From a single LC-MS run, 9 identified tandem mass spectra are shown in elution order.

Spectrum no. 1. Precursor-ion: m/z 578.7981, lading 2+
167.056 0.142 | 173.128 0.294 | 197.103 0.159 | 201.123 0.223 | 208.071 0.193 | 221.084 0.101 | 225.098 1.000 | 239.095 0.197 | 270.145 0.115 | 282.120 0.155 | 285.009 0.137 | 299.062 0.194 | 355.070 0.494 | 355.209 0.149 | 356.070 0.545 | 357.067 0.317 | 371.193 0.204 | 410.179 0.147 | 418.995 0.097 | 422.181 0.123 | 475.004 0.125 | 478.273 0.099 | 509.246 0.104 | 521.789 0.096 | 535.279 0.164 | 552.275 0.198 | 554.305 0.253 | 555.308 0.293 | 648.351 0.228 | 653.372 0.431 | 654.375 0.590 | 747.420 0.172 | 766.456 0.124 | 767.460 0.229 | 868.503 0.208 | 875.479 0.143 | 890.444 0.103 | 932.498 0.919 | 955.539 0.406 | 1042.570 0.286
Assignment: SHGQVLISC(+57.02)R
Est. probability: 0.99
Modifications: carbamidomethylation on C9
Calculated mass: 1155.5819 Da
Fragment ions: 197.103 [a2] | 225.098 [b2] | 282.120 [b3] | 410.179 [b4] | 422.181 [y3] | 509.246 [b5] | 535.279 [y9++] | 648.351 [y5] | 747.420 [y6] | 875.479 [y7] | 932.498 [y8]

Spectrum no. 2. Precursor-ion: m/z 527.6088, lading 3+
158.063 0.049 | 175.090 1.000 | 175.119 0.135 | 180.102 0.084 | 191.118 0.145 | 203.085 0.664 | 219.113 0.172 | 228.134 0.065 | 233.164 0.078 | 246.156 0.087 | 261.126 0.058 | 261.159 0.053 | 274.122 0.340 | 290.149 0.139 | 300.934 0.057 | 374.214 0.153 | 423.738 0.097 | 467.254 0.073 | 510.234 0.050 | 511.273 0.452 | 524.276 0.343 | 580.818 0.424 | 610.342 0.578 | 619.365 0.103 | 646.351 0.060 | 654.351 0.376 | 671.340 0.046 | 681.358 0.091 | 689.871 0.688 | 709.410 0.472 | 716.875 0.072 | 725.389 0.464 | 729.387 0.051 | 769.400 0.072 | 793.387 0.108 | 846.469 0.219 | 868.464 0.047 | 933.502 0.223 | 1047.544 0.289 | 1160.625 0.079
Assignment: MAAFINSHVVHQAR
Est. probability: 0.99
Modifications: none
Calculated mass: 1579.8042 Da
Fragment ions: 175.090 [a2] | 175.119 [y1] | 191.118 [internal-AF-CO] | 203.085 [b2] | 219.113 [internal-AF] | 228.134 [internal-IN] | 233.164 [internal-FI-CO] | 246.156 [y2] | 261.159 [internal-FI] | 274.122 [b3] | 290.149 [internal-AAF] | 374.214 [y3] | 423.738 [y7++] | 467.254 [y8++] | 511.273 [y4] | 524.276 [y9++] | 580.818 [y10++] | 610.342 [y5] | 654.351 [y11++] | 681.358 [y12-NH3++] | 689.871 [y12++] | 709.410 [y6] | 716.875 [y13-NH3++] | 725.389 [y13++] | 846.469 [y7] | 933.502 [y8] | 1047.544 [y9] | 1160.625 [y10]

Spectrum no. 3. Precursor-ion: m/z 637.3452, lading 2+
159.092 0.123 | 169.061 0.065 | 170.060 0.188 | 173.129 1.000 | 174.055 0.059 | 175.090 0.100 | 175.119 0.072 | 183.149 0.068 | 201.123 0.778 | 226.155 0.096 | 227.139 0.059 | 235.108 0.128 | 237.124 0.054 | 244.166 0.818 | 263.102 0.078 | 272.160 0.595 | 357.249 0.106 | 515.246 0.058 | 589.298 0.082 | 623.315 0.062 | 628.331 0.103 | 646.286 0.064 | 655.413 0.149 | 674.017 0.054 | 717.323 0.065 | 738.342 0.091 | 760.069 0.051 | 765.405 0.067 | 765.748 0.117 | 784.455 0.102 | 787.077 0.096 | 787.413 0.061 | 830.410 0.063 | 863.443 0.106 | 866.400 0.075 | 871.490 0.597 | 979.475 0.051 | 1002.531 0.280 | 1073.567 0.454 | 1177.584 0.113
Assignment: SLAMSEGQIIPK
Est. probability: 0.99
Modifications: none
Calculated mass: 1272.6748 Da
Fragment ions: 173.129 [a2] | 201.123 [b2] | 226.155 [y2-H2O] | 227.139 [y2-NH3] | 244.166 [y2] | 272.160 [b3] | 357.249 [y3] | 655.413 [y6] | 784.455 [y7] | 871.490 [y8] | 1002.531 [y9] | 1073.567 [y10]

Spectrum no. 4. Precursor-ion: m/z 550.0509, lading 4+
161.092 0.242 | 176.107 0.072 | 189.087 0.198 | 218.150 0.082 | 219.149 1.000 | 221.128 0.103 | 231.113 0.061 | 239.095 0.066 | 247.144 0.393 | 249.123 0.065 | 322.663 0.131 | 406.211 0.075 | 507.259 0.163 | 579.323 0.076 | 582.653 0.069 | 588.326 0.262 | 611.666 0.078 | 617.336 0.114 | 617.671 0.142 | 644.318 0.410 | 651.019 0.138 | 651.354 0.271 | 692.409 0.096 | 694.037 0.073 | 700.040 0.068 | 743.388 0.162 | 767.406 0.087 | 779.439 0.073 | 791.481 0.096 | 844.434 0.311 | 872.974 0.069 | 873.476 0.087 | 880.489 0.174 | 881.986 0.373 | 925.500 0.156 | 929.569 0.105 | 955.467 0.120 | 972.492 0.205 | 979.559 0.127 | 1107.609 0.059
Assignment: VFTSPIRPDIVQTVHTGMAK
Est. probability: 0.99
Modifications: none
Calculated mass: 2196.1725 Da
Fragment ions: 161.092 [internal-TS-CO] | 189.087 [internal-TS] | 218.150 [y2] | 219.149 [a2] | 221.128 [internal-FT-CO] | 231.113 [internal-FT-H2O] | 247.144 [b2] | 249.123 [internal-FT] | 322.663 [y6++] | 406.211 [y4] | 507.259 [y5] | 579.323 [internal-PIRPD] | 588.326 [y16+++] | 617.336 [y17+++] | 617.671 [y17+++ 13C] | 644.318 [y6] | 651.019 [y18+++] | 651.354 [y18+++ 13C] | 692.409 [internal-PIRPDI] | 700.040 [y19+++] | 743.388 [y7] | 844.434 [y8] | 872.974 [y16-H2O++] | 873.476 [y16-NH3++] | 881.986 [y16++] | 925.500 [y17++] | 955.467 [y9-NH3] | 972.492 [y9]

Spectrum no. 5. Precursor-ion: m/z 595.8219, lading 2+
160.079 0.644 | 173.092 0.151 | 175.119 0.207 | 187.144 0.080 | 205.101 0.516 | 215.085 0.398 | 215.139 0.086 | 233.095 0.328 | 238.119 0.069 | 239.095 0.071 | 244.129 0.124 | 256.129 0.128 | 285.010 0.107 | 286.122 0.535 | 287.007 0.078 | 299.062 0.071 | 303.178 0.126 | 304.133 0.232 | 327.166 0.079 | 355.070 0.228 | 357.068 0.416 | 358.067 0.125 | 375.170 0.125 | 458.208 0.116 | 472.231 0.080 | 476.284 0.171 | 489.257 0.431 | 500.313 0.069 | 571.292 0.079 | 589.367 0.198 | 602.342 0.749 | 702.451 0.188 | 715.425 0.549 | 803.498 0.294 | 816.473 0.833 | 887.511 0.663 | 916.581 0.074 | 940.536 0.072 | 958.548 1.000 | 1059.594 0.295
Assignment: MTAATIIWQR
Est. probability: 0.99
Modifications: none
Calculated mass: 1189.6278 Da
Fragment ions: 173.092 [internal-TA] | 175.119 [y1] | 187.144 [internal-TI-CO] | 205.101 [a2] | 215.085 [b2-H2O] | 215.139 [internal-TI] | 233.095 [b2] | 244.129 [internal-TAA] | 286.122 [b3-H2O] | 303.178 [y2] | 304.133 [b3] | 375.170 [b4] | 458.208 [b5-H2O] | 472.231 [y3-NH3] | 489.257 [y3] | 571.292 [b6-H2O] | 602.342 [y4] | 715.425 [y5] | 816.473 [y6] | 887.511 [y7] | 940.536 [y8-H2O] | 958.548 [y8] | 1059.594 [y9]

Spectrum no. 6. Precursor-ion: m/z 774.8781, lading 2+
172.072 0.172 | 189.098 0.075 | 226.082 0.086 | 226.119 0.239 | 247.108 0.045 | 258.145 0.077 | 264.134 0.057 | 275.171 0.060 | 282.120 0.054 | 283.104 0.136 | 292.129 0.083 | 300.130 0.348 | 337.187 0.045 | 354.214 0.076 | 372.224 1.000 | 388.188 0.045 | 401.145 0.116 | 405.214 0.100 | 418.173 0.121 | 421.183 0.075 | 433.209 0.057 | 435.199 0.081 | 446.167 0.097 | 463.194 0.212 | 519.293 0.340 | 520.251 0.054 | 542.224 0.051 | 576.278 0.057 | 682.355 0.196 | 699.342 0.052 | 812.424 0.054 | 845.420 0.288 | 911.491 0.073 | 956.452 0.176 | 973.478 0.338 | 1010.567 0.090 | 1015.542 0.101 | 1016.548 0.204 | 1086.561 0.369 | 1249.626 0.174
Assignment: GNQYIQYYFPQK
Est. probability: 0.99
Modifications: none
Calculated mass: 1547.7409 Da
Fragment ions: 172.072 [b2] | 226.119 [internal-PQ] | 258.145 [y2-NH3] | 264.134 [internal-QY-CO] | 275.171 [y2] | 282.120 [b3-H2O] | 283.104 [b3-NH3] | 292.129 [internal-QY] | 300.130 [b3] | 354.214 [y3-H2O] | 372.224 [y3] | 405.214 [internal-QYI] | 435.199 [a4] | 446.167 [b4-NH3] | 463.194 [b4] | 519.293 [y4] | 576.278 [b5] | 682.355 [y5] | 845.420 [y6] | 956.452 [y7-NH3] | 973.478 [y7] | 1086.561 [y8] | 1249.626 [y9]

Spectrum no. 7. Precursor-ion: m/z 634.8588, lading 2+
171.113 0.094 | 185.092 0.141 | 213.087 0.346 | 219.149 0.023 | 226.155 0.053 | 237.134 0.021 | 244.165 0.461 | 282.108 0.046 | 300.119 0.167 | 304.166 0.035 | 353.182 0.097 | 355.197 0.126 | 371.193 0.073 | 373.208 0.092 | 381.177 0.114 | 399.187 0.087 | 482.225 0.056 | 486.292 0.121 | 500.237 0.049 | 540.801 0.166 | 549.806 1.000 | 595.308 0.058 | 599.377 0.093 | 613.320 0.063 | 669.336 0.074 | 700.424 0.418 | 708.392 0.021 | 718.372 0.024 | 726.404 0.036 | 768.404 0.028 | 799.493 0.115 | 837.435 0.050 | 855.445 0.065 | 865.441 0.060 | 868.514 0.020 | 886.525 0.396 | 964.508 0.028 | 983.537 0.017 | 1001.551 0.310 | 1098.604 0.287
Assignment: GLPDSVTIIEPK
Est. probability: 0.99
Modifications: none
Calculated mass: 1267.7024 Da
Fragment ions: 171.113 [b2] | 185.092 [internal-PD-CO] | 213.087 [internal-PD] | 226.155 [y2-H2O] | 244.165 [y2] | 282.108 [internal-PDS-H2O] | 300.119 [internal-PDS] | 355.197 [y3-H2O] | 373.208 [y3] | 399.187 [internal-PDSV] | 486.292 [y4] | 500.237 [internal-PDSVT] | 540.801 [y10-H2O++] | 549.806 [y10++] | 599.377 [y5] | 613.320 [internal-PDSVTI] | 700.424 [y6] | 799.493 [y7] | 868.514 [y8-H2O] | 886.525 [y8] | 983.537 [y9-H2O] | 1001.551 [y9] | 1098.604 [y10]

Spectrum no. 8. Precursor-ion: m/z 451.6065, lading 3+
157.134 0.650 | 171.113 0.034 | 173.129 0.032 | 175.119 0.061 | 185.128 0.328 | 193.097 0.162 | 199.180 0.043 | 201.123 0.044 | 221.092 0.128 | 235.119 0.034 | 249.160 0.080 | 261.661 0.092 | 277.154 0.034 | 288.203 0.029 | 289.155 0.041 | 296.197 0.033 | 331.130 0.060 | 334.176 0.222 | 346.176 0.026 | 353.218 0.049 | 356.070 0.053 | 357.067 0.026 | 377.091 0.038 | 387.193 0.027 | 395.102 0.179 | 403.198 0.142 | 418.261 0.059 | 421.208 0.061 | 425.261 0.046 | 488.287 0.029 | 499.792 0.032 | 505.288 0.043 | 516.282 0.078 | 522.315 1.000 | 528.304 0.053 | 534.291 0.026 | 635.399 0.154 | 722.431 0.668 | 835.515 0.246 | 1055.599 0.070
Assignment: ALLGYLSIPHLR
Est. probability: 0.99
Modifications: none
Calculated mass: 1351.7976 Da
Fragment ions: 157.134 [a2] | 171.113 [internal-LG] | 173.129 [internal-LS-CO] | 175.119 [y1] | 185.128 [b2] | 193.097 [internal-GY-CO] | 201.123 [internal-LS] | 221.092 [internal-GY] | 235.119 [internal-PH] | 249.160 [internal-YL-CO] | 261.661 [y4++] | 277.154 [internal-YL] | 288.203 [y2] | 334.176 [internal-LGY] | 418.261 [y7++] | 421.208 [internal-GYLS] | 425.261 [y3] | 499.792 [y8++] | 505.288 [y4-NH3] | 522.315 [y4] | 528.304 [y9++] | 635.399 [y5] | 722.431 [y6] | 835.515 [y7] | 1055.599 [y9]

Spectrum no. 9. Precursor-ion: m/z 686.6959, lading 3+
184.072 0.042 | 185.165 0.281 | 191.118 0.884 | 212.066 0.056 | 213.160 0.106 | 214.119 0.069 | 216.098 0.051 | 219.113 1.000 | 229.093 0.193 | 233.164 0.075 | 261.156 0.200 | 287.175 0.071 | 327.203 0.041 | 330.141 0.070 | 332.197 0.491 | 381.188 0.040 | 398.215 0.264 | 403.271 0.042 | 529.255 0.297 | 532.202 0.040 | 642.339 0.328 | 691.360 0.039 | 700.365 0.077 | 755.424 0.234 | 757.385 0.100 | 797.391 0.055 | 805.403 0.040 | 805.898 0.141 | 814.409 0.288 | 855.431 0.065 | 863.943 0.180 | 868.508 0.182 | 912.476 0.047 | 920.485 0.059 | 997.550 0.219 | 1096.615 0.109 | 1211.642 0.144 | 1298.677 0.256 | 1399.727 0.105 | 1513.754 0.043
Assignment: AFLVNNTSDVELLLMHNK
Est. probability: 0.99
Modifications: none
Calculated mass: 2057.0616 Da
Fragment ions: 185.165 [internal-LV-CO] | 191.118 [a2] | 213.160 [internal-LV] | 214.119 [internal-VN] | 216.098 [internal-NT] | 219.113 [b2] | 229.093 [internal-NN] | 261.156 [y2] | 327.203 [internal-LVN] | 330.141 [internal-NNT] | 332.197 [b3] | 381.188 [y3-NH3] | 398.215 [y3] | 529.255 [y4] | 642.339 [y5] | 691.360 [y12-H2O++] | 700.365 [y12++] | 755.424 [y6] | 757.385 [y13++] | 805.403 [y14-H2O++] | 805.898 [y14-NH3++] | 814.409 [y14++] | 855.431 [y15-NH3++] | 863.943 [y15++] | 868.508 [y7] | 920.485 [y16++] | 997.550 [y8] | 1096.615 [y9] | 1211.642 [y10] | 1298.677 [y11] | 1399.727 [y12]

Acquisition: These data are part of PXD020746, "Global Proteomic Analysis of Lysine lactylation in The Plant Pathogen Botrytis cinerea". Proteome-wide survey of lysine lactylation in the necrotrophic plant pathogen Botrytis cinerea. Mycelial proteins from a pooled set of cultures were digested, lactylated peptides were enriched with a pan anti-lactyllysine antibody and identified by LC-MS/MS; there is no comparison between conditions. Mycelia grown in YEPD, lysed in urea buffer, TCA/acetone precipitated, trypsin digested, high-pH reverse-phase fractionated, anti-lactyllysine immunoaffinity enriched; nanoLC C18 reversed-phase, Q Exactive Orbitrap data-dependent MS/MS. Recorded for this sample: organism: Botrytis cinerea; strain: B05.10; material: mycelium; genotype: wild type; medium: YEPD; extract: anti-lactyllysine enriched tryptic peptides. enzyme=trypsin. Acquisition details: instrument Q Exactive HF, fragmentation HCD.